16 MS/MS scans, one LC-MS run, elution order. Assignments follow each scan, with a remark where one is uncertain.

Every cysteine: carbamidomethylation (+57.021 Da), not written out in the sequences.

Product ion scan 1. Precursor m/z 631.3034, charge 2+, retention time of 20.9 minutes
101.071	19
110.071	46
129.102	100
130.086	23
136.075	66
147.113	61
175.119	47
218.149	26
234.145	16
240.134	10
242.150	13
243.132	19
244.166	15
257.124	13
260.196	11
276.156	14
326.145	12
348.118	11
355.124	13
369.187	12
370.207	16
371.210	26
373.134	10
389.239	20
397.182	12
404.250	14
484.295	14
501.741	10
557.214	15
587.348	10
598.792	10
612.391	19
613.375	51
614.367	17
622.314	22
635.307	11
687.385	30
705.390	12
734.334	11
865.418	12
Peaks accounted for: 147.113 (y1); 218.149 (y2); 705.390 (y6); 865.418 (y7); 501.741 (y8++); 397.182 (b4); 557.214 (b5); 129.102 (y1-H2O); 130.086 (y1-NH3); 687.385 (y6-H2O); 369.187 (a4); 110.071 (Imm-H)
Peptide matches:
#1 STAHCW(ox)ATIAK (0.70)

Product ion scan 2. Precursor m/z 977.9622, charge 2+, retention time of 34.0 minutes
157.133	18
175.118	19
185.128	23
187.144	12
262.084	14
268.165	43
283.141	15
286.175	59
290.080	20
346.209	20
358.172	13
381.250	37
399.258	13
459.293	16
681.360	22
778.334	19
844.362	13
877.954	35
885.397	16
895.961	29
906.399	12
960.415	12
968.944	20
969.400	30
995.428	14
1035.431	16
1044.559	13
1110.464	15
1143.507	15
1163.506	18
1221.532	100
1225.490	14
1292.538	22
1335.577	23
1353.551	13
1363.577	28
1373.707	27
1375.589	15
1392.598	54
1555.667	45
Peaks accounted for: 1221.532 (y10); 1335.577 (y11); 1392.598 (y12); 1555.667 (y13); 778.334 (y13++); 885.397 (y15++); 185.128 (b2); 286.175 (b3); 399.258 (b4); 268.165 (b3-H2O); 381.250 (b4-H2O); 157.133 (a2); 968.944 (prec-NH3++); 262.084 (int. CT)
Peptide matches:
#1 AITIYGNPENCTNACKK at M+1 (0.90)
PTMs: only the fixed ones; Formula: C81H132N24O28S2; Matched intensity: 50%; Backbone bonds with an ion: 6 of 16; Order taken from the database: A1-I2, P8-K17

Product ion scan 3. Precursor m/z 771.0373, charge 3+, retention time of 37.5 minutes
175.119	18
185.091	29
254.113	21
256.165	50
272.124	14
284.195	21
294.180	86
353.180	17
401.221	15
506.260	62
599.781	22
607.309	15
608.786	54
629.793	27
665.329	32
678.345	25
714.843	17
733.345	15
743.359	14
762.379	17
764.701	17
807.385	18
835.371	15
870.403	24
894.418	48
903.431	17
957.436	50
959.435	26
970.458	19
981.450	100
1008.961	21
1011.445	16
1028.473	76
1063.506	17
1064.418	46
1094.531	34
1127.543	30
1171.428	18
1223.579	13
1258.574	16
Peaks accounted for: 294.180 (y2); 506.260 (y4); 607.309 (y5); 678.345 (y6); 807.385 (y7); 894.418 (y8); 981.450 (y9); 1094.531 (y10); 1223.579 (y11); 970.458 (y17++); 1063.506 (y19++); 185.091 (b2); 272.124 (b3); 743.359 (b7); 959.435 (b9); 608.786 (b11++); 665.329 (b12++); 1008.961 (b19++); 254.113 (b3-H2O); 353.180 (b4-H2O); 599.781 (b11-H2O++); 764.701 (prec-H2O+++)
Peptide matches:
#1 SPSVEKDTDKEISSEATPDFK at M+1 (0.99)
PTMs: none; Formula: C98H156N24O40; Matched intensity: 59%; Backbone bonds with an ion: 14 of 20; Order taken from the database: S1-P2, E5-D7, T8-D9, P18-D19, F20-K21

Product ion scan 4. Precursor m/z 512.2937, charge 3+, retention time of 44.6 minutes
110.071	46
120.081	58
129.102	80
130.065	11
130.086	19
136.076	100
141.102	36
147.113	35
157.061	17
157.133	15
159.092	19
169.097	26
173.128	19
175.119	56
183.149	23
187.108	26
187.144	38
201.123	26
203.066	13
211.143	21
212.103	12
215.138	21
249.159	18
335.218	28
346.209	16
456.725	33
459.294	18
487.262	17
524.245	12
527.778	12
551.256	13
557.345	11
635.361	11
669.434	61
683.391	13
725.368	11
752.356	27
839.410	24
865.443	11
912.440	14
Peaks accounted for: 147.113 (y1); 346.209 (y3); 459.294 (y4); 669.434 (y6); 335.218 (y6++); 683.391 (y12++); 169.097 (b2); 752.356 (b7); 865.443 (b8); 129.102 (y1-H2O); 130.086 (y1-NH3); 141.102 (a2)
Peptide matches:
#1 APPKDDQLPLIAQK at M+1 (0.90)
PTMs: none; Formula: C69H116N18O21; Matched intensity: 35%; Backbone bonds with an ion: 6 of 13; Organism: Nasonia vitripennis; Order taken from the database: A1-P2, P3-Q7, P9-L10, A12-Q13

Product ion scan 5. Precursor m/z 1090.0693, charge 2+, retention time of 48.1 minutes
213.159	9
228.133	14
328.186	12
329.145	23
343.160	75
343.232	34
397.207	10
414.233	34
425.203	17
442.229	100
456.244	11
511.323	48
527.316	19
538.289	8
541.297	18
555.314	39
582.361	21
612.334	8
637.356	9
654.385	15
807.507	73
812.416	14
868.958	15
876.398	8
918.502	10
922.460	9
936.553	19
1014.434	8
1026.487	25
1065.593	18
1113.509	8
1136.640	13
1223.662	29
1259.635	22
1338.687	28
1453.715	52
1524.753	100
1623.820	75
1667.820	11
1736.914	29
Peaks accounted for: 343.232 (y3); 511.323 (y5); 582.361 (y6); 807.507 (y8); 936.553 (y9); 1065.593 (y10); 1136.640 (y11); 1223.662 (y12); 612.334 (y12++); 1338.687 (y13); 1453.715 (y14); 1524.753 (y15); 1623.820 (y16); 812.416 (y16++); 1736.914 (y17); 868.958 (y17++); 228.133 (b2); 343.160 (b3); 442.229 (b4); 555.314 (b5); 654.385 (b6); 1667.820 (b16); 425.203 (b4-NH3); 538.289 (b5-NH3); 637.356 (b6-NH3); 414.233 (a4); 527.316 (a5); 213.159 (int. VI); 328.186 (int. DVI); 329.145 (int. NDV)
Peptide matches:
#1 LNDVIVADDSAEEPKAPAPVK at M+1 (0.98)
PTMs: none; Formula: C95H156N24O34; Matched intensity: 88%; Backbone bonds with an ion: 15 of 20; Order taken from the database: L1-N2, P14-K15, P17-A18, P19-K21

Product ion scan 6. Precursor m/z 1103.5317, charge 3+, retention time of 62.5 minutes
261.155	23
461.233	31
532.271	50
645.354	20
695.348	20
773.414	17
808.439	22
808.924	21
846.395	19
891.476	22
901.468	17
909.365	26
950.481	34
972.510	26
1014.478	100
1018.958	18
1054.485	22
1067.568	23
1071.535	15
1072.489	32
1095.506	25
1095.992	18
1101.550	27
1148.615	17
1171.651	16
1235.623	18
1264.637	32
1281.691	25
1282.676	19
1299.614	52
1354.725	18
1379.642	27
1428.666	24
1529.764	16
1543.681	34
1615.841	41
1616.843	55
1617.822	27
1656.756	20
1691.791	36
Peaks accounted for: 261.155 (y2); 461.233 (y4); 532.271 (y5); 645.354 (y6); 773.414 (y7); 901.468 (y8); 972.510 (y9); 1101.550 (y10); 1379.642 (y12); 1691.791 (y15); 846.395 (y15++); 1067.568 (b9); 1281.691 (b11); 1529.764 (b13); 1095.506 (b19-NH3++)
Peptide matches:
#1 YLLQNGHQLTLTM(ox)SPSQDYEAQQIAAENK at M+1 (0.85)
#2 YLLQN(deam)GHQLTLTM(ox)SPSQDYEAQQIAAENK (0.10)
PTMs: oxidation on M13; Formula: C142H223N39O50S; Matched intensity: 35%; Backbone bonds with an ion: 13 of 28; Organism: Nasonia vitripennis; Order taken from the database: Y1-L9, T10-L11, T12-M13, P15-Q17, D18-Y19, A26-E27, N28-K29

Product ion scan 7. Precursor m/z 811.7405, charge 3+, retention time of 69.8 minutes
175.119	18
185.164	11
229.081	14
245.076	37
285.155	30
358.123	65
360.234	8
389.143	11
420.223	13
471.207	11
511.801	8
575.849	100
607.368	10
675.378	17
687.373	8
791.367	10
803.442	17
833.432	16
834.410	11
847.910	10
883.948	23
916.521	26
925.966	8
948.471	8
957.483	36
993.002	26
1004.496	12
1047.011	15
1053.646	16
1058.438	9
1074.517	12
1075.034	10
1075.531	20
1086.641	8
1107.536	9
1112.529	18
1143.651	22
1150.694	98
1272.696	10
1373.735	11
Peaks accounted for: 175.119 (y1); 360.234 (y3); 675.378 (y6); 803.442 (y7); 916.521 (y8); 1143.651 (y11); 1272.696 (y12); 1373.735 (y13); 687.373 (y13++); 833.432 (y15++); 883.948 (y16++); 957.483 (y17++); 993.002 (y18++); 285.155 (b3); 948.471 (y17-H2O++)
Peptide matches:
#1 LGNYAFTYETEGGILQSEVGKR at M+1 (0.98)
PTMs: none; Formula: C108H166N28O36; Matched intensity: 34%; Backbone bonds with an ion: 13 of 21; Organism: Nasonia vitripennis; Order taken from the database: L1-N3, Y8-E9, G12-I14, S17-V19, G20-K21

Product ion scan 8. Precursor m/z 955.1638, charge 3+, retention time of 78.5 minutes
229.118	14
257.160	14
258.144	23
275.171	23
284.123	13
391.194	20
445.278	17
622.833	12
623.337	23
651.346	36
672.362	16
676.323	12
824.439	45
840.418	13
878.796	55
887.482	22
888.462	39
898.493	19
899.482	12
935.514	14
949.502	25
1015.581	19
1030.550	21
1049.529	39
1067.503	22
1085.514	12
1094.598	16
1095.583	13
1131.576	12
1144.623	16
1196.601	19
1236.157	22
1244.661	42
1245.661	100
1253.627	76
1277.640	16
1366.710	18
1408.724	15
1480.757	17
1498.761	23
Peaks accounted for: 275.171 (y2); 445.278 (y4); 887.482 (y8); 1015.581 (y9); 1144.623 (y10); 672.362 (y12++); 898.493 (y16++); 1030.550 (y18++); 1094.598 (y19++); 1236.157 (y22++); 824.439 (y22+++); 878.796 (y23+++); 229.118 (b2); 1067.503 (b9); 1277.640 (b11); 257.160 (y2-H2O); 258.144 (y2-NH3); 284.123 (int. PAD)
Peptide matches:
#1 IDYPADKYTPLIEAQEKEALEAVQK at M+1 (0.99)
PTMs: none; Formula: C129H204N30O43; Matched intensity: 40%; Backbone bonds with an ion: 12 of 24; Organism: Nasonia vitripennis; Order taken from the database: I1-D2, P4-D6, Y8-T9, P10-L11, I12-E13, A14-Q15, E18-E21, A22-V23, Q24-K25

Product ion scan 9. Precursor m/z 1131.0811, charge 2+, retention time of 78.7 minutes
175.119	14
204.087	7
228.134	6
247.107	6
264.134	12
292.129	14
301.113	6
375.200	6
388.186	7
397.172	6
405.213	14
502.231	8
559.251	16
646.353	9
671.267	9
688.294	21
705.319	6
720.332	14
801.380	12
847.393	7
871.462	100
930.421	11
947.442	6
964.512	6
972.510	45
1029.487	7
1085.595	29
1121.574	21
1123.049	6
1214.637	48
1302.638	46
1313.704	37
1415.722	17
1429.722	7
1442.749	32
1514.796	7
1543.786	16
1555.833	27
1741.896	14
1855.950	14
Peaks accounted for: 175.119 (y1); 375.200 (y3); 646.353 (y6); 871.462 (y8); 972.510 (y9); 1085.595 (y10); 1214.637 (y11); 1313.704 (y12); 1442.749 (y13); 1555.833 (y14); 1741.896 (y16); 1855.950 (y17); 292.129 (b2); 405.213 (b3); 705.319 (b6); 947.442 (b8); 388.186 (b3-NH3); 502.231 (b4-NH3); 559.251 (b5-NH3); 688.294 (b6-NH3); 801.380 (b7-NH3); 930.421 (b8-NH3); 1029.487 (b9-NH3); 264.134 (a2); 1121.574 (prec-H2O++); 228.134 (int. LN); 301.113 (int. NGE)
Peptide matches:
#1 QYLNGELEVELTPQGTLAER at M+1 (0.99)
PTMs: none; Formula: C98H158N26O35; Matched intensity: 78%; Backbone bonds with an ion: 13 of 19; Organism: Nasonia vitripennis; Order taken from the database: Q1-Y2, G5-E6, P13-Q14, G15-L17, A18-E19

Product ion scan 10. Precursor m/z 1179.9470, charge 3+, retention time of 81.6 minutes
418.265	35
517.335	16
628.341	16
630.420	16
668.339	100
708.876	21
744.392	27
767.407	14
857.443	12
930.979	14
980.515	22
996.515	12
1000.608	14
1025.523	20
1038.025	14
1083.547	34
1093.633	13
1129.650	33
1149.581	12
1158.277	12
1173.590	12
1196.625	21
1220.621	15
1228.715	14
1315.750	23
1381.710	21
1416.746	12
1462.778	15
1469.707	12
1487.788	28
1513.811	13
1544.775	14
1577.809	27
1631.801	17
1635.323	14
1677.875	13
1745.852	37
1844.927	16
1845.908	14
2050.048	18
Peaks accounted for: 418.265 (y4); 517.335 (y5); 630.420 (y6); 1000.608 (y9); 1129.650 (y10); 1228.715 (y11); 1315.750 (y12); 1462.778 (y13); 1577.809 (y14); 2050.048 (y18); 1025.523 (y18++); 1635.323 (y30++); 1093.633 (b11); 1416.746 (b14); 708.876 (b14++); 1487.788 (b15); 744.392 (b15++); 857.443 (b17++); 930.979 (b18++); 980.515 (b19++); 1038.025 (b20++); 1513.811 (y14-CH4SO); 1158.277 (prec-CH4SO+++); 1173.590 (prec-H2O+++)
Peptide matches:
#1 GPIPTDKLASIHADAPEFVDM(ox)SVEQEILVTGIK at M+1 (0.90)
PTMs: oxidation on M21; Formula: C157H254N38O52S; Matched intensity: 55%; Backbone bonds with an ion: 15 of 32; Organism: Nasonia vitripennis; Order taken from the database: G1-I3, P4-I11, H12-D14, P16-E17, Q25-I27, T30-K33

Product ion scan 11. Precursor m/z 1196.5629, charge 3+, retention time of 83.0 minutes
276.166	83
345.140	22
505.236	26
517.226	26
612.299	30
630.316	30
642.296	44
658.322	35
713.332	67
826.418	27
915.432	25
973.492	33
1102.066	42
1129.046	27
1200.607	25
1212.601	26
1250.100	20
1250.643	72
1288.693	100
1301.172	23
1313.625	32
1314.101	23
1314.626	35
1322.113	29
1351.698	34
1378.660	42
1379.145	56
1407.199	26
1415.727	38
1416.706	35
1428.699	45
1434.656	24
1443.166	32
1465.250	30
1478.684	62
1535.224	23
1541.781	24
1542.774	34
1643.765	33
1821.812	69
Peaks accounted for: 276.166 (y2); 505.236 (y4); 642.296 (y5); 713.332 (y6); 826.418 (y7); 973.492 (y8); 1200.607 (y11); 1428.699 (y13); 1541.781 (y14); 1129.046 (y21++); 1322.113 (y24++); 1378.660 (y25++); 1443.166 (y26++); 1478.684 (y27++); 1535.224 (y28++); 517.226 (b5); 630.316 (b6); 1434.656 (y26-NH3++); 612.299 (b6-H2O); 345.140 (int. TQD); 1542.774 (y14 isotope)
Peptide matches:
#1 ATQDTLAELEQETGENAGWINNGGLFIAHNDTR at M+2 (0.90)
PTMs: none; Formula: C152H233N45O56; Matched intensity: 50%; Backbone bonds with an ion: 15 of 32; Organism: Nasonia vitripennis; Order taken from the database: A1-T5, E10-E12, T13-W19, G23-L25, N30-D31, T32-R33

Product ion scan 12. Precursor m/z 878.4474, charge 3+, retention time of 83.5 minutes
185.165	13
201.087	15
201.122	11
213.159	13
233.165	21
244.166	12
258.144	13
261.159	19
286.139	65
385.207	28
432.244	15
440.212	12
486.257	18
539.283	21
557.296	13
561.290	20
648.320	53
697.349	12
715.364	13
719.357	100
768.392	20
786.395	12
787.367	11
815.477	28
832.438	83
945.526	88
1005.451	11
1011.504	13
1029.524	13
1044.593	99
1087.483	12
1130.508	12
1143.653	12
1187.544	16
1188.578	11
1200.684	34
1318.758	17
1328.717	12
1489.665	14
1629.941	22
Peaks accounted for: 432.244 (y4); 561.290 (y5); 648.320 (y6); 719.357 (y7); 832.438 (y8); 945.526 (y9); 1044.593 (y10); 1143.653 (y11); 1200.684 (y12); 286.139 (b3); 385.207 (b4); 486.257 (b5); 557.296 (b6); 715.364 (b8); 786.395 (b9); 1029.524 (b12); 1489.665 (b17); 539.283 (b6-H2O); 697.349 (b8-H2O); 768.392 (b9-H2O); 1011.504 (b12-H2O); 258.144 (a3); 185.165 (int. LV-CO); 201.122 (int. VT); 213.159 (int. LV)
Peptide matches:
#1 DGLVTAGTASGVCDGAGVVILASEDAVK at M+1 (0.99)
PTMs: only the fixed ones; Formula: C110H186N30O42S; Matched intensity: 77%; Backbone bonds with an ion: 16 of 27; Organism: Nasonia vitripennis; Order taken from the database: D1-L3, G7-T8, S10-V12, C13-A16, D25-K28

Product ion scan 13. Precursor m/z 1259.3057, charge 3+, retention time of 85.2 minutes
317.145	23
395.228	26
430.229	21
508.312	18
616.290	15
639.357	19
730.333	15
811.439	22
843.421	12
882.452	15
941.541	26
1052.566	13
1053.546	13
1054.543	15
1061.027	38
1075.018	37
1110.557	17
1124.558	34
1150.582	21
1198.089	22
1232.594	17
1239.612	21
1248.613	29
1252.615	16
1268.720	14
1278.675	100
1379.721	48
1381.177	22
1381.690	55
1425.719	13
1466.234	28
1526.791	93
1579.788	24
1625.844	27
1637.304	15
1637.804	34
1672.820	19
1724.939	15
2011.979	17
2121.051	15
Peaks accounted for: 395.228 (y3); 508.312 (y4); 639.357 (y5); 811.439 (y7); 1052.566 (y9); 1278.675 (y11); 1379.721 (y12); 1526.791 (y13); 1625.844 (y14); 2121.051 (y18); 1061.027 (y18++); 1381.177 (y23++); 1466.234 (y25++); 1579.788 (y28++); 1637.304 (y29++); 1672.820 (y30++); 317.145 (b3); 430.229 (b4); 616.290 (b6); 730.333 (b8); 843.421 (b9); 1150.582 (b12); 2011.979 (b19); 1075.018 (b20++); 1124.558 (b21++); 1198.089 (b22++); 1248.613 (b23++); 1239.612 (b23-H2O++); 1252.615 (prec-H2O+++); 1381.690 (y23++ isotope); 1637.804 (y29++ isotope)
Peptide matches:
#1 TSQLADGGIGIHVQYLNEDHVFTPEQITAMLFTK at M+2 (0.99)
PTMs: none; Formula: C169H261N43O53S; Matched intensity: 86%; Backbone bonds with an ion: 19 of 33; Order taken from the database: T1-Q3, G10-I11, V13-L16, N17-D19, P24-E25, Q26-I27, T28-A29, F32-K34

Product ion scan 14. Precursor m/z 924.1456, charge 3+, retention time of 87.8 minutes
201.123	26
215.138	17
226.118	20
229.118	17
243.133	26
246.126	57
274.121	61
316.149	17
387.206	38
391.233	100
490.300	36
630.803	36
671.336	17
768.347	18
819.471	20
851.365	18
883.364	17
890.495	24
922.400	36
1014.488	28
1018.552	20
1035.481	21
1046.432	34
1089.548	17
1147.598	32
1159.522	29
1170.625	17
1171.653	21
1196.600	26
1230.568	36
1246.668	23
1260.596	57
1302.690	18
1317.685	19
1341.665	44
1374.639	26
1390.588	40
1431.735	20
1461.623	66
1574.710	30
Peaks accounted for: 851.365 (y7); 922.400 (y8); 1035.481 (y9); 1260.596 (y11); 630.803 (y11++); 1374.639 (y12); 243.133 (b2); 1196.600 (y11-CH4SO); 215.138 (a2)
Peptide matches:
#1 ELISVLEEAGQIINPQLAEM(ox)ANSQR at M+1 (0.90)
PTMs: oxidation on M20; Formula: C117H197N33O42S; Matched intensity: 21%; Backbone bonds with an ion: 6 of 24; Organism: Nasonia vitripennis; Order taken from the database: E1-L2, I3-I13, P15-Q16, E19-R25

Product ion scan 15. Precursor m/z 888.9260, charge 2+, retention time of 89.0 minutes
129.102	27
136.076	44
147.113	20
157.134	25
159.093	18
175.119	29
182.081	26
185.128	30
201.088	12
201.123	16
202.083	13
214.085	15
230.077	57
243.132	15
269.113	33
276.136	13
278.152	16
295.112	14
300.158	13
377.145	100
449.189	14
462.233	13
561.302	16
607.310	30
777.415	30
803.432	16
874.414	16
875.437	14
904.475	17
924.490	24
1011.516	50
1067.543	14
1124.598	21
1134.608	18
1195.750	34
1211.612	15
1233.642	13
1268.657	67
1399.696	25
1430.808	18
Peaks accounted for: 147.113 (y1); 278.152 (y2); 607.310 (y5); 777.415 (y7); 924.490 (y8); 1011.516 (y9); 1124.598 (y10); 1268.657 (y12); 1399.696 (y13); 230.077 (b2); 377.145 (b3); 129.102 (y1-H2O); 202.083 (a2); 201.123 (int. SL); 243.132 (int. EL)
Peptide matches:
#1 NDFMGSLSFGISELMK at M+1 (0.99)
PTMs: none; Formula: C78H122N18O25S2; Matched intensity: 51%; Backbone bonds with an ion: 10 of 15; Organism: Nasonia vitripennis; Order taken from the database: N1-D2, G5-S6, G10-I11, S12-L14

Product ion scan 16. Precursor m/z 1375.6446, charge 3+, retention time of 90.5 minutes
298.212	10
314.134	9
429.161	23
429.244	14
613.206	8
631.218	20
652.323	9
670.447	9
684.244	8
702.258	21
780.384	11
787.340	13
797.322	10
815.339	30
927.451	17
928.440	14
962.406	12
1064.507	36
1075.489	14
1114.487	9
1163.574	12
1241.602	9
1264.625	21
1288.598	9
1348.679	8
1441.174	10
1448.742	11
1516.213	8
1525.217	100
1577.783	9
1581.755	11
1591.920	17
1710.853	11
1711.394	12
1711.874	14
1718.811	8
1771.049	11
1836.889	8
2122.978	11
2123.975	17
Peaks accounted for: 652.323 (y5); 780.384 (y6); 927.451 (y7); 1064.507 (y8); 1163.574 (y9); 1264.625 (y10); 1448.742 (y12); 1577.783 (y13); 1836.889 (y15); 1441.174 (y25++); 1525.217 (y27++); 1581.755 (y28++); 1288.598 (y35+++); 962.406 (b9); 1075.489 (b10); 1516.213 (y27-H2O++); 314.134 (int. PTD); 429.161 (int. PTDD); 631.218 (int. PTDDSD)
Peptide matches:
#1 LFPTDDSDALPAGEVDETLSDVMQEALTVHFQGLCFR at M+1 (0.90)
PTMs: only the fixed ones; Formula: C180H275N45O62S2; Matched intensity: 57%; Backbone bonds with an ion: 13 of 36; Order taken from the database: L1-F2, P3-A9, P11-A12, G13-V22, M23-Q24, A26-L27, G33-R37

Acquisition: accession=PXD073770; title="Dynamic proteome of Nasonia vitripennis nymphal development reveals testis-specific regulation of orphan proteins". Biological source: Nasonia vitripennis. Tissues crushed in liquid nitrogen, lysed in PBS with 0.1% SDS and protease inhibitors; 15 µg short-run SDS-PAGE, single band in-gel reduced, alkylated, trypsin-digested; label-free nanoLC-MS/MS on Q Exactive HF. Protease for the digest: trypsin. Acquisition instrument: Q Exactive HF.